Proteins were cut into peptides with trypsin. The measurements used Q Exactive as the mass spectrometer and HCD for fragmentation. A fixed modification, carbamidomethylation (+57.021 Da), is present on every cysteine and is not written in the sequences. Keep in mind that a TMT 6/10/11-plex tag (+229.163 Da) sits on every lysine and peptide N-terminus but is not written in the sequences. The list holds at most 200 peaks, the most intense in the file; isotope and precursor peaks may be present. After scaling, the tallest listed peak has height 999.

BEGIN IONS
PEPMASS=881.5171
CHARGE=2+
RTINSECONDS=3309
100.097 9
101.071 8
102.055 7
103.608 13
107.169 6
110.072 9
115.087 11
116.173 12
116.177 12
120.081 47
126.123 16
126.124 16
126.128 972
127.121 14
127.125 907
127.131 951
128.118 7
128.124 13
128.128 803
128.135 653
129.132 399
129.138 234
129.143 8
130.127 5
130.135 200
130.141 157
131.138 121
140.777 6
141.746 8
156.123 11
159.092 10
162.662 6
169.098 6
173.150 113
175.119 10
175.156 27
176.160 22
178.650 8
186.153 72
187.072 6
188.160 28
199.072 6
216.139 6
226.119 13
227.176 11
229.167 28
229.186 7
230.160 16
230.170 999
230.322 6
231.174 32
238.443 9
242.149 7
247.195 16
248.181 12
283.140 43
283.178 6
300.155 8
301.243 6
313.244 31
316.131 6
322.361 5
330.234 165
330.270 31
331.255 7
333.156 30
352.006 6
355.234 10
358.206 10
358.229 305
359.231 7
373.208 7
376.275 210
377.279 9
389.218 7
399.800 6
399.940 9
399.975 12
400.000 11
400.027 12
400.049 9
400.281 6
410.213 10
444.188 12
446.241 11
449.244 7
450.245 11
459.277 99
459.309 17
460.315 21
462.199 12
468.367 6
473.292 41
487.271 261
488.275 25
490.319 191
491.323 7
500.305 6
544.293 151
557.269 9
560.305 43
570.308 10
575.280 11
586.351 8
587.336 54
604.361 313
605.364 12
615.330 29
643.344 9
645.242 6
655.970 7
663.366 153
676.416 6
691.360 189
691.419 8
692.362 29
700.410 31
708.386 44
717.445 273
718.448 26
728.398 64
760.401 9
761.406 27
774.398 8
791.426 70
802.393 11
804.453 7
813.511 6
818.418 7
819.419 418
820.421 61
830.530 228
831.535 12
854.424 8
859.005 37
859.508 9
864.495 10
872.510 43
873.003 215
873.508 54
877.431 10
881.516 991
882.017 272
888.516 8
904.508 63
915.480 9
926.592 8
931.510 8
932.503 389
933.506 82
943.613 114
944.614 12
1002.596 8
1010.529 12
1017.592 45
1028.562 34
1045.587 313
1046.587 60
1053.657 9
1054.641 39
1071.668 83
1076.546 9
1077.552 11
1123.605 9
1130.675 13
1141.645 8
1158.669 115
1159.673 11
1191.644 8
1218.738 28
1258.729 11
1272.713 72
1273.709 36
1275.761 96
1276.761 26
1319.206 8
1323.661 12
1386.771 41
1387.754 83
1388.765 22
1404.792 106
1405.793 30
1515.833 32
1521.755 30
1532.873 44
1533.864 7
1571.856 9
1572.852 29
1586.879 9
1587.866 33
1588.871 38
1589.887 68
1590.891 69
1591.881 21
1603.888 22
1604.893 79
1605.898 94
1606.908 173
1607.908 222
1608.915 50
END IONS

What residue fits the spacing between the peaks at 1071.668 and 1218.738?
The residue matching the gap of 147.070 is phenylalanine (F), residue mass 147.068.

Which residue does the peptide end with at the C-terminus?
Lysine (K)

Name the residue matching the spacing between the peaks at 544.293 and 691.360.
The interval measures 147.067 and matches phenylalanine (F), residue mass 147.068.

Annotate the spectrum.
376.275 is y_1, 490.319 is y_2, 604.361 is y_3, 717.445 is y_4, 830.530 is y_5, 943.613 is y_6, 1071.668 is y_7, 1218.738 is y_8, 1275.761 is y_9, 1404.792 is y_10, 358.229 is b_1, 487.271 is b_2, 544.293 is b_3, 691.360 is b_4, 819.419 is b_5, 932.503 is b_6, 1045.587 is b_7, 1158.669 is b_8, 1272.713 is b_9, 473.292 is y_2-NH3, 586.351 is y_3-H2O, 587.336 is y_3-NH3, 926.592 is y_6-NH3, 1054.641 is y_7-NH3, 1258.729 is y_9-NH3, 802.393 is b_5-NH3, 915.480 is b_6-NH3, 1028.562 is b_7-NH3, 1141.645 is b_8-NH3, 330.234 is a_1, 459.277 is a_2, 663.366 is a_4, 791.426 is a_5, 904.508 is a_6, 1017.592 is a_7, 1130.675 is a_8, 872.510 is parent-H2O++, 873.003 is parent-NH3++, 881.516 is parent++, 187.072 is EG internal, 227.176 is LL internal, 242.149 is QL internal, 333.156 is GFQ internal, 355.234 is QLL internal, 389.218 is FQL internal, 446.241 is GFQL internal, 462.199 is EGFQ internal, 101.071 is imm Q, 102.055 is imm E, 120.081 is imm F, 230.170 is tag ion, 126.123 is reporter ion, 126.124 is reporter ion, 126.128 is reporter ion, 127.121 is reporter ion, 127.125 is reporter ion, 127.131 is reporter ion, 128.124 is reporter ion, 128.128 is reporter ion, 128.135 is reporter ion, 129.132 is reporter ion, 129.138 is reporter ion, 129.143 is reporter ion, 130.127 is reporter ion, 130.135 is reporter ion, 130.141 is reporter ion, 131.138 is reporter ion, 231.174 is tag ion M+1, 359.231 is b_1 M+1, 377.279 is y_1 M+1, 488.275 is b_2 M+1, 491.323 is y_2 M+1, 605.364 is y_3 M+1, 692.362 is b_4 M+1, 718.448 is y_4 M+1, 820.421 is b_5 M+1, 831.535 is y_5 M+1, 873.508 is parent-NH3++ M+1, 882.017 is parent++ M+1, 933.506 is b_6 M+1, 944.614 is y_6 M+1, 1046.587 is b_7 M+1, 1159.673 is b_8 M+1, 1273.709 is b_9 M+1, 1276.761 is y_9 M+1, 1405.793 is y_10 M+1

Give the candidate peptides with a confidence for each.
QEGFQLLLNNK
Probability: 0.99

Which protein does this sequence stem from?
Regulator of microtubule dynamics protein 3 (Rmdn3, Q66H15), residues 258 to 268.

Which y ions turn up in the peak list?
y1, y2, y3, y4, y5, y6, y7, y8, y9 and y10.